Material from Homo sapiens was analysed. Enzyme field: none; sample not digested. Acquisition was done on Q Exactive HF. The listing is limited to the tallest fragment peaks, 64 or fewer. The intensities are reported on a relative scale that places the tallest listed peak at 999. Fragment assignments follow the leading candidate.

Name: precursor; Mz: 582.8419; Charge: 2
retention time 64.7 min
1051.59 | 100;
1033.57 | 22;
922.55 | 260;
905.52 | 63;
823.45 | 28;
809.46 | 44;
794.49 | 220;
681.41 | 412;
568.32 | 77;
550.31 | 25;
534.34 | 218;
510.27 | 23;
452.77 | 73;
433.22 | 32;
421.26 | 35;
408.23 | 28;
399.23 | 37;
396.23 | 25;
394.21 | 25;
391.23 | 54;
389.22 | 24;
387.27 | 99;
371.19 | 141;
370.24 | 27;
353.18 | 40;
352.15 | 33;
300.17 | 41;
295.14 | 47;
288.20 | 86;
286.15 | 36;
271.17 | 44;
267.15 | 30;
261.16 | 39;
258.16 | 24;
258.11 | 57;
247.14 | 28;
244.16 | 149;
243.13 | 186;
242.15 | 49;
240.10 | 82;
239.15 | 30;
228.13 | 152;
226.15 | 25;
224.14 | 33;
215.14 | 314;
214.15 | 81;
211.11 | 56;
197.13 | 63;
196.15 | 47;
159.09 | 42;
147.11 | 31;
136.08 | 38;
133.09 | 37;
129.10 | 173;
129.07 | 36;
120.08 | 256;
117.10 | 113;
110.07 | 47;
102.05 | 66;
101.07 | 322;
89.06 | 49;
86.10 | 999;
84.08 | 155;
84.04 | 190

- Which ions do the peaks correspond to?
  288.20 [y2 +RL], 387.27 [y3 +V], 534.34 [y4 +F], 681.41 [y5 +F], 794.49 [y6 +L], 922.55 [y7 +Q], 1051.59 [y8 +E], 243.13 [b2 +IE], 371.19 [b3 +Q], 1033.57 [b8], 271.17 [y2-NH3], 370.24 [y3-NH3], 905.52 [y7-NH3], 353.18 [b3-H2O], 215.14 [a2], 214.15 [int. QL-CO], 240.10 [int. EQ-H2O], 242.15 [int. QL], 247.14 [int. FV], 258.11 [int. EQ], 261.16 [int. LF], 267.15 [int. FF-CO], 295.14 [int. FF], 389.22 [int. QLF], 394.21 [int. FFV], 408.23 [int. LFF], 550.31 [int. FFVR], 84.04 [imm. E-H2O], 86.10 [imm. L/I], 101.07 [imm. Q], 102.05 [imm. E], 120.08 [imm. F]

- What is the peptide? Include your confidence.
  IEQLFFVRL (prob. 99%)

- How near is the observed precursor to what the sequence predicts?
  Since the calculated m/z is 582.8424, the error works out to -0.9 ppm.

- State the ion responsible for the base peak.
  m/z 86.10 is identified as imm. L/I, representing the immonium ion of leucine or isoleucine.